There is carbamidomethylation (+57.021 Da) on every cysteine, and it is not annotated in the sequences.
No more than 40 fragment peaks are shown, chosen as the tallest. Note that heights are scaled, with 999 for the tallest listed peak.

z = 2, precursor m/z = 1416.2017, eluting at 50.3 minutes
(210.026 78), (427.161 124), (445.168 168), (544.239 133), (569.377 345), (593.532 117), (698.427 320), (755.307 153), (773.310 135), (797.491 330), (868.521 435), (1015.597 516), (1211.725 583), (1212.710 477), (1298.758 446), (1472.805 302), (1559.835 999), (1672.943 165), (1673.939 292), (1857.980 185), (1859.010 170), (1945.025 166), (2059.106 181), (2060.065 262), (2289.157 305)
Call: SGGNEIGGDGGSGQISCSPVFAVERPIAL [0.90]
Modified residues: only the fixed ones
Formula: C119H191N35O43S
Cleavages seen: 8 of 28
Protein match: Nucleoprotein (NP, A0A346MLC8)
Position in protein: 448-476
Organism: Influenza B
Measured neutral mass: 2830.389 Da
Specificity: one end was not made by the enzyme
Order taken from the database: S1-E5, I6-C17, P19-V20, R25-L29
Fragment ions: y5 (569.377); y6 (698.427); y7 (797.491); y8 (868.521); y9 (1015.597); y11 (1211.725); y12 (1298.758); b5 (445.168); b5-H2O (427.161)

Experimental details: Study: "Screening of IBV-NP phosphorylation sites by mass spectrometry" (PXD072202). The study's record names Influenza B virus and Influenza B virus (B/Yamanashi/61/2008). Recorded for this sample: strain: B/Yamanashi/61/2008; extract: in-gel tryptic digest. Cleaved with trypsin. For these measurements the instrument was Q Exactive.